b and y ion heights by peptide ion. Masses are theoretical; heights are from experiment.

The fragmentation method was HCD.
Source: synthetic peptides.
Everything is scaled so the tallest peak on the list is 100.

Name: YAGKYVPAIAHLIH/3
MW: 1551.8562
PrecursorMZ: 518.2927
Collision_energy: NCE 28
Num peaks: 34
156.077 66 y1
235.108 29 b2
260.156 28 y4++
269.161 18 y2
292.129 7 b3
295.674 42 y5++
341.682 3 b6++
352.216 25 y6++
382.245 20 y3
390.208 17 b7++
425.727 18 b8++
436.261 100 y8++
482.269 14 b9++
485.795 10 y9++
517.787 8 b10++
519.304 55 y4
567.327 14 y10++
583.287 9 b5
586.317 23 b11++
590.341 73 y5
631.374 6 y11++
642.859 33 b12++
659.885 41 y12++
682.356 40 b6
695.404 18 y13++
699.401 24 b13++
703.425 26 y6
774.462 15 y7
850.446 71 b8
871.515 54 y8
963.530 11 b9
970.583 4 y9
1034.567 12 b10
1133.647 6 y10

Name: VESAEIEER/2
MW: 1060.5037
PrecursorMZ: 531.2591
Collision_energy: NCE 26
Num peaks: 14
175.119 2 y1
229.118 46 b2
304.162 5 y2
316.150 6 b3
387.187 1 b4
417.204 2 y7++
433.204 8 y3
481.725 1 y8++
516.230 2 b5
546.288 13 y4
675.331 14 y5
746.368 12 y6
833.400 100 y7
962.443 15 y8

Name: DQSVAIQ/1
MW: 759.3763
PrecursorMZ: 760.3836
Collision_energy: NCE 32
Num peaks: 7
147.076 100 y1
244.093 88 b2
260.160 47 y2
331.125 72 b3
331.198 17 y3
430.193 32 b4
501.230 85 b5

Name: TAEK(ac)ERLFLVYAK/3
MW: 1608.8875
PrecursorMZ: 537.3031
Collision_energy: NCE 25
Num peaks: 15
147.113 1 y1
173.092 14 b2
218.150 1 y2
379.196 2 b6++
381.213 2 y3
435.738 1 b7++
480.282 3 y4
505.313 2 y8++
565.814 1 b9++
569.835 6 y9++
593.366 2 y5
654.887 16 y10++
719.409 100 y11++
740.434 2 y6
754.927 27 y12++

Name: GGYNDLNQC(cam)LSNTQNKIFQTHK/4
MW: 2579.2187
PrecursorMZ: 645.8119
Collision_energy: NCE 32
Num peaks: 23
115.050 5 b2
147.113 25 y1
278.114 21 b3
284.172 12 y2
385.219 11 y3
392.156 10 b4
507.183 13 b5
508.288 7 y8++
513.278 6 y4
616.312 5 y15+++
620.267 11 b6
622.841 10 y10++
660.346 27 y5
679.862 18 y11++
723.378 100 y12++
773.430 18 y6
779.920 57 y13++
859.936 38 y14++
901.525 7 y7
923.965 5 y15++
980.987 8 y16++
1015.568 8 y8
1244.675 4 y10

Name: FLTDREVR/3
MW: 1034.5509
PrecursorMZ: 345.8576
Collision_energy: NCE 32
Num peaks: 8
175.119 51 y1
261.160 3 b2
274.187 70 y2
280.169 69 y4++
337.683 14 y5++
388.206 100 y6++
403.230 25 y3
444.749 84 y7++

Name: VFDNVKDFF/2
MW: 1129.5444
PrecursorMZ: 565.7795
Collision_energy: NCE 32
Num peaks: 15
166.086 75 y1
247.144 51 b2
313.155 15 y2
362.171 17 b3
409.706 3 b7++
476.214 30 b4
516.245 4 y8++
556.277 100 y4
575.282 9 b5
655.345 28 y5
769.388 30 y6
818.404 19 b7
884.415 82 y7
965.473 11 b8
1031.483 35 y8